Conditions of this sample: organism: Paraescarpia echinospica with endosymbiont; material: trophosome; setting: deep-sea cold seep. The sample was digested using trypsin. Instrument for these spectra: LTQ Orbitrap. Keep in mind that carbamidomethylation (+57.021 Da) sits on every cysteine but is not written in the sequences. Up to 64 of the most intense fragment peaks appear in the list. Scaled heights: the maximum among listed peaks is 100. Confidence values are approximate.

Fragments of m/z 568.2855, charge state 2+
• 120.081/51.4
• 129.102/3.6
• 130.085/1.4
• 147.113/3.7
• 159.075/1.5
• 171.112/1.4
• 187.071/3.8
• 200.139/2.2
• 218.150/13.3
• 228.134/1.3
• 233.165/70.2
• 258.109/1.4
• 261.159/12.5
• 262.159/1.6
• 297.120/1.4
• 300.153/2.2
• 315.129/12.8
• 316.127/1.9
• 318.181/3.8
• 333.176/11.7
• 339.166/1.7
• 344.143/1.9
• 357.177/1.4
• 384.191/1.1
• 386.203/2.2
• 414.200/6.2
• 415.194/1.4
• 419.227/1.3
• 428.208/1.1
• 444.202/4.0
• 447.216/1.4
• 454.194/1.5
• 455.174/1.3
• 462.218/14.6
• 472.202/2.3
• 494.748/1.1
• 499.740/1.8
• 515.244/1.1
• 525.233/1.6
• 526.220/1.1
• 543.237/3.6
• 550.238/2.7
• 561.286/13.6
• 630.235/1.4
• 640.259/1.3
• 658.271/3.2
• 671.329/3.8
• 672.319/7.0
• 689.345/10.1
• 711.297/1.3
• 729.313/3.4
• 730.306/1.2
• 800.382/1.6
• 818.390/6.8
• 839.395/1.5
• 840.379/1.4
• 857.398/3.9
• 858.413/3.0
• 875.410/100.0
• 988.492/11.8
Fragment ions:
y1 +K 147.11
y2 +A 218.15
y3 +N(+0.98) 333.18
y4 +E 462.22
y5 +V 561.29
y6 +Q 689.35
y7 +E 818.39
y8 +G 875.41
y9 +L 988.49
y9(2+) 494.75
b2 +FL 261.16
b3 +G 318.18
y1-H2O 129.10
y1-NH3 130.09
y2-H2O 200.14
y6-H2O 671.33
y6-NH3 672.32
y7-H2O 800.38
y8-H2O 857.40
a2 233.17
internal GE-CO 159.08
internal LG 171.11
internal GE 187.07
internal QV 228.13
internal EQ 258.11
internal GEQ-H2O 297.12
internal LGE 300.15
internal GEQ 315.13
internal EQV-H2O 339.17
internal VEN(+0.98) 344.14
internal EQV 357.18
internal GEQV 414.20
internal QVEN(+0.98) 472.20
immonium F 120.08
Suggested sequence: FLGEQVEN(+0.98)AK
How sure: 99%
Elemental formula: C50H78N12O18
Backbone bonds with an ion: 9 of 9
Precursor neutral mass: 1134.556 Da